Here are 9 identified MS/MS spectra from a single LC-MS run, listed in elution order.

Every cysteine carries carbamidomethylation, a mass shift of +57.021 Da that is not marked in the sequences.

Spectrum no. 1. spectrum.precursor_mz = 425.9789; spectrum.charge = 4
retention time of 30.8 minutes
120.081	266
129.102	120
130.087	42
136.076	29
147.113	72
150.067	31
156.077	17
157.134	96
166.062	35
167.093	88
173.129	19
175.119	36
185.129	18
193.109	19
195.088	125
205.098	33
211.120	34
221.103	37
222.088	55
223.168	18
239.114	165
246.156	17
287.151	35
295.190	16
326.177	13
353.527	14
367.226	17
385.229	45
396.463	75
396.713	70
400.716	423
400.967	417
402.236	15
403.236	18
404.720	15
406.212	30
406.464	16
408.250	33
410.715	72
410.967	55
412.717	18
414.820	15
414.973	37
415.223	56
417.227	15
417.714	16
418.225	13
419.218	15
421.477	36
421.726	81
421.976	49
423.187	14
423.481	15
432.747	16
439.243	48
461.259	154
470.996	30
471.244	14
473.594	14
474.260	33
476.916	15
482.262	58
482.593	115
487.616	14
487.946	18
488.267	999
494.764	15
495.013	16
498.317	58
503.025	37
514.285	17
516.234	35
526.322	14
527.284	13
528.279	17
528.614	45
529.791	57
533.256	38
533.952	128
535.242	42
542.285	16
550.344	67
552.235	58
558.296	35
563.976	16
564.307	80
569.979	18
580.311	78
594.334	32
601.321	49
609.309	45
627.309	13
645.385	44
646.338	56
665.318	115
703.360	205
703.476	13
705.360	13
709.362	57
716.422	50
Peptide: THFRTHGMAFIRAR
Confidence in the match: 0.99
Calculated monoisotopic mass: 1699.8841 Da
Mass error: +1.4 ppm
Ions assigned:
| m/z | ion |
|---|---|
| 120.081 | imm. F |
| 175.119 | y1 |
| 211.120 | a2 |
| 221.103 | b2-18 |
| 239.114 | b2 |
| 246.156 | y2 |
| 353.527 | y9^3 |
| 367.226 | y6^2 |
| 385.229 | y3-17 |
| 400.716 | y13^4 |
| 400.967 | y13^4 M+1 |
| 421.477 | parent-18^4 |
| 421.726 | parent-17^4 |
| 421.976 | parent-17^4 M+1 |
| 432.747 | y7^2 |
| 439.243 | y11^3 |
| 461.259 | y8^2 |
| 488.267 | y12^3 |
| 498.317 | y4-17 |
| 514.285 | a4 |
| 529.791 | y9^2 |
| 533.952 | y13^3 |
| 542.285 | b4 |
| 580.311 | y10^2 |
| 645.385 | y5-17 |
| 716.422 | y6-17 |

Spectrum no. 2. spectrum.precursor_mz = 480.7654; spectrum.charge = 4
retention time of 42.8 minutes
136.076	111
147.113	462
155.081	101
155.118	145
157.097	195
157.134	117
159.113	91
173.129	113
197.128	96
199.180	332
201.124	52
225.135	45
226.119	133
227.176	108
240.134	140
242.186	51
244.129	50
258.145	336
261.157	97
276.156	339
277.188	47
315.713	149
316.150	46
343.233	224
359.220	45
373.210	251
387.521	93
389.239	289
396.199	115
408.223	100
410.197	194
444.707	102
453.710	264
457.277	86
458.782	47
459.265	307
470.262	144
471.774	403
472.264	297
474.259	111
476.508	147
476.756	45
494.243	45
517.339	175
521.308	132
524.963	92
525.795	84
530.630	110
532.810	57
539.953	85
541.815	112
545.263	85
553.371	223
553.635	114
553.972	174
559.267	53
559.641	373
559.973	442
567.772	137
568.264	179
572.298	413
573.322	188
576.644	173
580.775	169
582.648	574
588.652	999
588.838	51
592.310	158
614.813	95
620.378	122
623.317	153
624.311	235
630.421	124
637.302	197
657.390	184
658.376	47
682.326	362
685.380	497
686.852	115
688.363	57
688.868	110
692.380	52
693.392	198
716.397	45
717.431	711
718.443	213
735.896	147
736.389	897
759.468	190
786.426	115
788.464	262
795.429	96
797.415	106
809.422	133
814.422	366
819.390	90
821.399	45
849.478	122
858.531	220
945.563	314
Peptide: (+43.01)-LSSVDRHHSVEIKIEK
Confidence in the match: 0.99
Calculated monoisotopic mass: 1919.0225 Da
Mass error: +5.2 ppm
Ions assigned:
| m/z | ion |
|---|---|
| 147.113 | y1 |
| 157.097 | b1 |
| 226.119 | b2-18 |
| 244.129 | b2 |
| 258.145 | y2-18 |
| 276.156 | y2 |
| 315.713 | y5^2 |
| 316.150 | int(SVE) |
| 389.239 | y3 |
| 459.265 | y11^3 |
| 476.508 | parent-17^4 |
| 476.756 | parent-17^4 M+1 |
| 517.339 | y4 |
| 530.630 | y13^3 |
| 532.810 | y9-18^2 |
| 541.815 | y9^2 |
| 545.263 | b5 |
| 559.641 | y14^3 |
| 559.973 | y14^3 M+1 |
| 588.652 | y15^3 |
| 630.421 | y5 |
| 637.302 | b11-17^2 |
| 759.468 | y6 |
| 821.399 | b7-17 |
| 858.531 | y7 |
| 945.563 | y8 |

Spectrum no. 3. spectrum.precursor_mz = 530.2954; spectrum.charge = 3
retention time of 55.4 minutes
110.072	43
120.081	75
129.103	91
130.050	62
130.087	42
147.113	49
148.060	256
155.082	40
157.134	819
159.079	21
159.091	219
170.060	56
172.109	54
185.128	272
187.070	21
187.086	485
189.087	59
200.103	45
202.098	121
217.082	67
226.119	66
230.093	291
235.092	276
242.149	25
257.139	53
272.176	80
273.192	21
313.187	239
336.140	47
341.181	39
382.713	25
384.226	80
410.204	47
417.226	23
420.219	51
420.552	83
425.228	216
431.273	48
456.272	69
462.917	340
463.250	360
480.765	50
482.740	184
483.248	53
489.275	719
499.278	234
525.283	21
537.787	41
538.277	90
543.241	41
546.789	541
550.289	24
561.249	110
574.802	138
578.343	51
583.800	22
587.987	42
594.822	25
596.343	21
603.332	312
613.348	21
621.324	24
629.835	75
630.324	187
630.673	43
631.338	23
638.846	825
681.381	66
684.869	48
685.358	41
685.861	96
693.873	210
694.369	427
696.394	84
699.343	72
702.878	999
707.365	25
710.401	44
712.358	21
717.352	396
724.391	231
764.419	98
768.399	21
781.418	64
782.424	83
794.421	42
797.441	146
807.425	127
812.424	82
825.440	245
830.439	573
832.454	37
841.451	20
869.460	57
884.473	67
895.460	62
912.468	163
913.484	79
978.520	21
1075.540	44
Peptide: AIQALN(+0.98)GRWFAGRK
Confidence in the match: 0.99
Calculated monoisotopic mass: 1587.8634 Da
Mass error: +0.6 ppm
Ions assigned:
| m/z | ion |
|---|---|
| 120.081 | imm. F |
| 129.103 | y1-18 |
| 130.087 | y1-17 |
| 147.113 | y1 |
| 157.134 | a2 |
| 159.091 | imm. W |
| 172.109 | y3-17^2 |
| 185.128 | b2 |
| 200.103 | int(QA) |
| 242.149 | int(IQ) |
| 313.187 | b3 |
| 382.713 | y6^2 |
| 384.226 | b4 |
| 431.273 | y4 |
| 480.765 | y8-17^2 |
| 489.275 | y8^2 |
| 538.277 | y9-17^2 |
| 546.789 | y9^2 |
| 578.343 | y5 |
| 594.822 | y10-17^2 |
| 603.332 | y10^2 |
| 638.846 | y11^2 |
| 694.369 | y12-17^2 |
| 702.878 | y12^2 |
| 764.419 | y6 |
| 1075.540 | y9-17 |

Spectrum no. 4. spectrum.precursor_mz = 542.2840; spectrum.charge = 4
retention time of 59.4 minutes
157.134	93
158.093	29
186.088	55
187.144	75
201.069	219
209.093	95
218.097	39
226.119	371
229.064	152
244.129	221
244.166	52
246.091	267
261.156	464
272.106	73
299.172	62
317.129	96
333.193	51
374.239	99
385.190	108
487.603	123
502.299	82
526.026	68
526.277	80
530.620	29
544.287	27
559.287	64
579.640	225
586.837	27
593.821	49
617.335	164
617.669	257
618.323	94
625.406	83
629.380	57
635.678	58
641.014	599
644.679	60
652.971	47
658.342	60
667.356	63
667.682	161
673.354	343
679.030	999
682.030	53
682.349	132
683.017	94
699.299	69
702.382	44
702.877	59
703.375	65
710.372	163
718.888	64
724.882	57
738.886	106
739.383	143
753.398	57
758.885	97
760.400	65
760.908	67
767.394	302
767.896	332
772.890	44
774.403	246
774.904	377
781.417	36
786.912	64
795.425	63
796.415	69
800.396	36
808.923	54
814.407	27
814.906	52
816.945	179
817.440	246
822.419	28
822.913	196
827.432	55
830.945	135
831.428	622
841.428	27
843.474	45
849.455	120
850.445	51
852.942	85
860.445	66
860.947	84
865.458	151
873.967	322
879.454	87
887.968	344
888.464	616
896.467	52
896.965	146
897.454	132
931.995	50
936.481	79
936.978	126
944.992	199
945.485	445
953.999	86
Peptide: MNALFEGRRIEFAEQINK
Confidence in the match: 0.99
Calculated monoisotopic mass: 2165.1052 Da
Mass error: +0.8 ppm
Ions assigned:
| m/z | ion |
|---|---|
| 218.097 | a2 |
| 229.064 | b2-17 |
| 244.129 | y2-17 |
| 246.091 | b2 |
| 261.156 | y2 |
| 299.172 | int(NAL) |
| 317.129 | b3 |
| 374.239 | y3 |
| 487.603 | y12^3 |
| 502.299 | y4 |
| 530.620 | y13^3 |
| 579.640 | y14^3 |
| 617.335 | y15^3 |
| 617.669 | y15^3 M+1 |
| 641.014 | y16^3 |
| 679.030 | y17^3 |
| 702.382 | y6 |
| 786.912 | y13-17^2 |
| 795.425 | y13^2 |
| 831.428 | y7-18 |
| 849.455 | y7 |
| 860.445 | y14-17^2 |
| 860.947 | y14-17^2 M+1 |

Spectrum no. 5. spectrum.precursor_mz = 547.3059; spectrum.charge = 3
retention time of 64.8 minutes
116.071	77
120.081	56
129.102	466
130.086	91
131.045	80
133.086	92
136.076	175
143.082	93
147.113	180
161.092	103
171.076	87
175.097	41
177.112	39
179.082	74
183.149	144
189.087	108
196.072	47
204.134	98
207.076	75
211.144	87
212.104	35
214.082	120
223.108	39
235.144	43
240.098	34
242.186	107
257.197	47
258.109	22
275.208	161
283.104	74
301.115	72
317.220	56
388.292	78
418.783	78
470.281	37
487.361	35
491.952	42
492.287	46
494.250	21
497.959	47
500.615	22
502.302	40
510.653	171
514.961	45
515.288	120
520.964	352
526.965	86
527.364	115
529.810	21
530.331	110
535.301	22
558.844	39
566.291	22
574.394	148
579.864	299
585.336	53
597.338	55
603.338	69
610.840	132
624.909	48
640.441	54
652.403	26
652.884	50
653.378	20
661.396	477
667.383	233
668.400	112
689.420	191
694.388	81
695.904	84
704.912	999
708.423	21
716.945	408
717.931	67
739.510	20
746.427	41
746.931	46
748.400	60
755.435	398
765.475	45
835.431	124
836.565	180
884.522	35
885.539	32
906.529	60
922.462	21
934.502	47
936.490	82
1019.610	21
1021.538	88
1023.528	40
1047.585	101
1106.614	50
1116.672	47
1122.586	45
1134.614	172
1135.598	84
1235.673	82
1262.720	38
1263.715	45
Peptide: (+43.01)-STSYVRTLDSVLKK
Confidence in the match: 0.99
Calculated monoisotopic mass: 1638.8941 Da
Mass error: +1.1 ppm
Ions assigned:
| m/z | ion |
|---|---|
| 129.102 | y1-18 |
| 130.086 | y1-17 |
| 131.045 | b1 |
| 136.076 | imm. Y |
| 147.113 | y1 |
| 214.082 | b2-18 |
| 257.197 | y2-18 |
| 275.208 | y2 |
| 301.115 | b3-18 |
| 388.292 | y3 |
| 470.281 | y12^3 |
| 487.361 | y4 |
| 530.331 | y9^2 |
| 574.394 | y5 |
| 579.864 | y10^2 |
| 652.884 | y11-17^2 |
| 661.396 | y11^2 |
| 689.420 | y6 |
| 695.904 | y12-18^2 |
| 704.912 | y12^2 |
| 746.427 | y13-18^2 |
| 746.931 | y13-18^2 M+1 |
| 755.435 | y13^2 |
| 885.539 | y8-18 |

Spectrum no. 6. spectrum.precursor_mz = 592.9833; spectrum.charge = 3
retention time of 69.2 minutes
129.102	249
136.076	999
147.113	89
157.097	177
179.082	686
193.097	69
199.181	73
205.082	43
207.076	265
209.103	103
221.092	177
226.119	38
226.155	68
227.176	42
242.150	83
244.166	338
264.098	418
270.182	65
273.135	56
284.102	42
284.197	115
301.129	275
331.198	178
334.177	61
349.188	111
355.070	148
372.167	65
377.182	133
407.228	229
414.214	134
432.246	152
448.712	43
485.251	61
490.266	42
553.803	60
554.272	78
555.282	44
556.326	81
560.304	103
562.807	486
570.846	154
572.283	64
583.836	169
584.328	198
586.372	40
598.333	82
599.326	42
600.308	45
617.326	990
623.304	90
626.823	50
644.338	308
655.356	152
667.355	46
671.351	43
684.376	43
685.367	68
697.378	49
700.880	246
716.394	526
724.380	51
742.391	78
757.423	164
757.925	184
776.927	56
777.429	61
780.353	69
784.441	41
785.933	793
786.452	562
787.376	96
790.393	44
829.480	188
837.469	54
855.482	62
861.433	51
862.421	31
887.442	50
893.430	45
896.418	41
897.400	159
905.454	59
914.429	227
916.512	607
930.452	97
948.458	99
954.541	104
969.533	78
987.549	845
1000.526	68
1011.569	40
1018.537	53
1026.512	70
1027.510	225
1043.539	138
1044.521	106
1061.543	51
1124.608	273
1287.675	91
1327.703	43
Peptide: (+43.01)-YGLIYHASLVGQTSPK
Confidence in the match: 0.99
Calculated monoisotopic mass: 1775.9206 Da
Mass error: +4.2 ppm
Ions assigned:
| m/z | ion |
|---|---|
| 129.102 | y1-18 |
| 136.076 | imm. Y |
| 147.113 | y1 |
| 157.097 | y3-18^2 |
| 179.082 | a1 |
| 199.181 | int(LI-28) |
| 207.076 | b1 |
| 209.103 | int(HA) |
| 226.155 | y2-18 |
| 227.176 | int(LI) |
| 244.166 | y2 |
| 264.098 | b2 |
| 270.182 | int(LVG) |
| 273.135 | int(YH-28) |
| 284.197 | int(GLI) |
| 301.129 | int(YH) |
| 331.198 | y3 |
| 349.188 | a3 |
| 372.167 | int(YHA) |
| 377.182 | b3 |
| 414.214 | int(IYH) |
| 432.246 | y4 |
| 485.251 | int(IYHA) |
| 490.266 | b4 |
| 553.803 | y11-18^2 |
| 560.304 | y5 |
| 562.807 | y11^2 |
| 617.326 | y6 |
| 644.338 | y12^2 |
| 700.880 | y13^2 |
| 716.394 | y7 |
| 757.423 | y14^2 |
| 757.925 | y14^2 M+1 |
| 776.927 | y15-18^2 |
| 777.429 | y15-18^2 M+1 |
| 785.933 | y15^2 |
| 790.393 | b6 |
| 829.480 | y8 |
| 861.433 | b7 |
| 916.512 | y9 |
| 930.452 | b8-18 |
| 948.458 | b8 |
| 969.533 | y10-18 |
| 987.549 | y10 |
| 1043.539 | b9-18 |
| 1061.543 | b9 |
| 1124.608 | y11 |
| 1287.675 | y12 |

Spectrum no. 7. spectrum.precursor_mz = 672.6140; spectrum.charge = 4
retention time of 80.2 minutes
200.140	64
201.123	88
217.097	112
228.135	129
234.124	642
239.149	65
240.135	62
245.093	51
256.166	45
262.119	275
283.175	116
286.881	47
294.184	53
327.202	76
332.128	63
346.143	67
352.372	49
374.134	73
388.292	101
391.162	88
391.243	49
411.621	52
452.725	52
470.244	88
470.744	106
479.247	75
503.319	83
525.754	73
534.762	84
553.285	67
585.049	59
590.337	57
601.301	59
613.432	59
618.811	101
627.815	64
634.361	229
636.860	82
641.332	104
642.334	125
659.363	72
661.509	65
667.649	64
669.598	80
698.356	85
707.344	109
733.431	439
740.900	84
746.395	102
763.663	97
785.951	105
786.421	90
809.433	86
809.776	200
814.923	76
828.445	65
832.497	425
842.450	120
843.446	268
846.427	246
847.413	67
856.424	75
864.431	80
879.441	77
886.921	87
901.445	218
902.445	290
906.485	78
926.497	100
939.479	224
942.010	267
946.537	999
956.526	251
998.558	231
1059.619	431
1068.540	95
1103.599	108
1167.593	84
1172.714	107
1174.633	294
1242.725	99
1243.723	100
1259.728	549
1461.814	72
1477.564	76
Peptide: NFEALNARGGGNQVSLLNVVMDLKK
Confidence in the match: 0.99
Calculated monoisotopic mass: 2686.4225 Da
Mass error: +1.6 ppm
Ions assigned:
| m/z | ion |
|---|---|
| 200.140 | int(LN-28) |
| 201.123 | int(SL) |
| 228.135 | int(LN) |
| 234.124 | a2 |
| 245.093 | b2-17 |
| 262.119 | b2 |
| 327.202 | int(LNV) |
| 346.143 | int(VMD) |
| 374.134 | b3-17 |
| 388.292 | y3 |
| 391.162 | b3 |
| 503.319 | y4 |
| 601.301 | b12^2 |
| 634.361 | y5 |
| 733.431 | y6 |
| 809.433 | y23^3 |
| 814.923 | b16^2 |
| 832.497 | y7 |
| 946.537 | y8 |
| 1059.619 | y9 |
| 1172.714 | y10 |
| 1242.725 | y11-17 |
| 1243.723 | y11-17 M+1 |
| 1259.728 | y11 |

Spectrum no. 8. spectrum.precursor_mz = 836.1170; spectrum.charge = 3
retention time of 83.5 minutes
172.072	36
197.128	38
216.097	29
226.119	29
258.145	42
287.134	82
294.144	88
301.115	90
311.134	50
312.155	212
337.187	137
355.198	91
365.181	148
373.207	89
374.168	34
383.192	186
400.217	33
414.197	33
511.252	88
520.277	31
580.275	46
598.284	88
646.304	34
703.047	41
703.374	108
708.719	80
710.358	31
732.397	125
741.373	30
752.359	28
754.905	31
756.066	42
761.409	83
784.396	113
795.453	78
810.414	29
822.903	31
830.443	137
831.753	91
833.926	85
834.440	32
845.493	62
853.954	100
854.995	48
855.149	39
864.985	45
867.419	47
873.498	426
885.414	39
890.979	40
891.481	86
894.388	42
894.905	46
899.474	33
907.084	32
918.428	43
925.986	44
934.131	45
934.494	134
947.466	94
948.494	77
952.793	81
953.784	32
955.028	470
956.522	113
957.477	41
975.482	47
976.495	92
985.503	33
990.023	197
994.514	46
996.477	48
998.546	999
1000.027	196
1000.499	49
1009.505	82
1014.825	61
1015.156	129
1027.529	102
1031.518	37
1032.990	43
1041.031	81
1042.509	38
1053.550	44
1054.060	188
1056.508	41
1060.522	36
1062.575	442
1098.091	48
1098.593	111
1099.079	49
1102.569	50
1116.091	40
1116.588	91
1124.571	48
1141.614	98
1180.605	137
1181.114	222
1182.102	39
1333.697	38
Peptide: (-17.03)-QLSAQSYGVTSSTARRILQSLEK
Confidence in the match: 0.90
Calculated monoisotopic mass: 2505.3187 Da
Mass error: +4.2 ppm
Ions assigned:
| m/z | ion |
|---|---|
| 197.128 | a2 |
| 216.097 | int(QS) |
| 258.145 | y2-18 |
| 287.134 | int(SAQ) |
| 294.144 | b3-18 |
| 312.155 | b3 |
| 355.198 | a4 |
| 365.181 | b4-18 |
| 374.168 | int(SAQS) |
| 383.192 | b4 |
| 400.217 | int(LSAQ) |
| 511.252 | b5 |
| 580.275 | b6-18 |
| 598.284 | b6 |
| 732.397 | y20^3 |
| 752.359 | b15-17^2 |
| 761.409 | y21^3 |
| 795.453 | y14^2 |
| 830.443 | parent-17^3 |
| 864.985 | y16-17^2 |
| 873.498 | y16^2 |
| 955.028 | y17^2 |
| 990.023 | y18-17^2 |
| 998.546 | y18^2 |
| 1054.060 | y19-17^2 |
| 1062.575 | y19^2 |
| 1098.091 | y20^2 |
| 1098.593 | y20^2 M+1 |
| 1116.091 | b21^2 |
| 1116.588 | b21^2 M+1 |
| 1141.614 | y21^2 |
| 1180.605 | b22^2 |
| 1181.114 | b22^2 M+1 |

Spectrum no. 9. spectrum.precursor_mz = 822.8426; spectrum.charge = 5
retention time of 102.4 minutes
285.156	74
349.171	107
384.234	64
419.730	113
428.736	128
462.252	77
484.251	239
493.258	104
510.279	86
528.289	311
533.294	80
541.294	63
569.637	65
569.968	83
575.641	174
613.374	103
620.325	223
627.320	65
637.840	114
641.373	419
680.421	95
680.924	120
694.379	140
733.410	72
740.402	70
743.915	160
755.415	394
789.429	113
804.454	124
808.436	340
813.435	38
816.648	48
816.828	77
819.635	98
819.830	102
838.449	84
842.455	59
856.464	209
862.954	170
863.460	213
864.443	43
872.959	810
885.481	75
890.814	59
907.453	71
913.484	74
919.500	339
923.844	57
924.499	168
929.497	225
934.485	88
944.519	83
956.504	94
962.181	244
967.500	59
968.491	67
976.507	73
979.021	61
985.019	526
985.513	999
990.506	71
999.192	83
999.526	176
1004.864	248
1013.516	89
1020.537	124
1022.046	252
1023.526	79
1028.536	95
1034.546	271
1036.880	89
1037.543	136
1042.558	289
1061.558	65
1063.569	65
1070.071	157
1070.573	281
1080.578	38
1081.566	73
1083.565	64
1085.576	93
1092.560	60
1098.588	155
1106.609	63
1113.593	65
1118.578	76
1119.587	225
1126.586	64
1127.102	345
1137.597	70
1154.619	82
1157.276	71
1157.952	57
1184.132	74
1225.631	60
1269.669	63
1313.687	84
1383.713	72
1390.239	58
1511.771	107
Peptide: RNLGSINTELQDVQRIMVANIEEVLQRGEALSALDSK
Confidence in the match: 0.99
Calculated monoisotopic mass: 4109.1539 Da
Mass error: +5.5 ppm
Ions assigned:
| m/z | ion |
|---|---|
| 285.156 | int(NLG) |
| 349.171 | y3 |
| 384.234 | b3 |
| 419.730 | b8-18^2 |
| 428.736 | b8^2 |
| 462.252 | y4 |
| 484.251 | b9-18^2 |
| 493.258 | b9^2 |
| 510.279 | b5-18 |
| 528.289 | b5 |
| 533.294 | y5 |
| 541.294 | b10-17^2 |
| 575.641 | b15^3 |
| 620.325 | y6 |
| 637.840 | y12^2 |
| 641.373 | b6 |
| 694.379 | y13^2 |
| 733.410 | y7 |
| 743.915 | y14^2 |
| 755.415 | b7 |
| 789.429 | b21^3 |
| 804.454 | y8 |
| 808.436 | y15^2 |
| 838.449 | b8-18 |
| 856.464 | b8 |
| 862.954 | b15^2 |
| 863.460 | b15^2 M+1 |
| 864.443 | y16-17^2 |
| 872.959 | y16^2 |
| 890.814 | y24^3 |
| 919.500 | b16^2 |
| 923.844 | y25^3 |
| 929.497 | y17^2 |
| 962.181 | y26^3 |
| 967.500 | b9-18 |
| 968.491 | b9-17 |
| 976.507 | b17-17^2 |
| 985.019 | b17^2 |
| 985.513 | b9 |
| 990.506 | y10 |
| 1004.864 | y27^3 |
| 1013.516 | y19-17^2 |
| 1022.046 | y19^2 |
| 1034.546 | b18^2 |
| 1042.558 | y28^3 |
| 1061.558 | b19-17^2 |
| 1070.071 | b19^2 |
| 1070.573 | b19^2 M+1 |
| 1080.578 | b10-18 |
| 1081.566 | b10-17 |
| 1085.576 | y29^3 |
| 1098.588 | b10 |
| 1118.578 | b20-17^2 |
| 1126.586 | b30^3 |
| 1127.102 | b20^2 |
| 1157.276 | y31^3 |

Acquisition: The sample originates from Homo sapiens. Recorded for this sample: strain: U2OS; treatment: hydroxyurea; time: 2 h; extract: His10-SUMO-2 conjugate purification (denaturing). For digestion, trypsin was used. These are HCD spectra.